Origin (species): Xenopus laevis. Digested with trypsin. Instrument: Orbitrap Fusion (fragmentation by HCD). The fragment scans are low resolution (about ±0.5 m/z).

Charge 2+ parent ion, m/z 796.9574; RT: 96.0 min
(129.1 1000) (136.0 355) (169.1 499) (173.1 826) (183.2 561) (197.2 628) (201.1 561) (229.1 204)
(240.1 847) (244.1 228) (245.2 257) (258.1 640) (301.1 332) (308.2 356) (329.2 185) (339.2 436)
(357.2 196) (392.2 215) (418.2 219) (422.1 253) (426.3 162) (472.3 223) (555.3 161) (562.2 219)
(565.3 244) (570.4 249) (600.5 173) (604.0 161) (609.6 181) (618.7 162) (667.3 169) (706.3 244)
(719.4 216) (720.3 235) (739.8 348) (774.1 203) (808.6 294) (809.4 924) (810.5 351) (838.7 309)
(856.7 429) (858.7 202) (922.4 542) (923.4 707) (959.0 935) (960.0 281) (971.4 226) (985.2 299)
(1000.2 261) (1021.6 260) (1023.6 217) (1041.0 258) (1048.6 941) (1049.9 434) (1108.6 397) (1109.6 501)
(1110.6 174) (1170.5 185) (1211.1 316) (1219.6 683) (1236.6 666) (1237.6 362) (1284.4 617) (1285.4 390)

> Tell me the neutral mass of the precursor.
A neutral mass of 1591.900 Da follows from (m/z − 1.00728) × 2.

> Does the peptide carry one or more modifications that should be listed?
Modifications to report: none.

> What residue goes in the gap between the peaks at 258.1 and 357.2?
gap=99.1; residue=valine (V); residue mass=99.1

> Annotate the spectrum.
418.2 -> y4, 565.3 -> y5 +F, 809.4 -> y7 +PF, 922.4 -> y8 +L, 1021.6 -> y9 +V, 1108.6 -> y10 +S, 1236.6 -> y11 +Q, 719.4 -> y13(2+) +TV, 258.1 -> b3 +GVT, 357.2 -> b4 +V, 240.1 -> b3-H2O, 339.2 -> b4-H2O, 555.3 -> b6-NH3, 129.1 -> a2, 329.2 -> a4, 810.5 -> y7 iso1, 1237.6 -> y11 iso1

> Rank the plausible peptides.
1. GVTVQSVLPFFVATK | high, 99%

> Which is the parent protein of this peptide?
Very-long-chain 3-oxoacyl-CoA reductase-B (hsd17b12-b, Q8AVY8), residues 229 to 243 (shared; other genes: 1).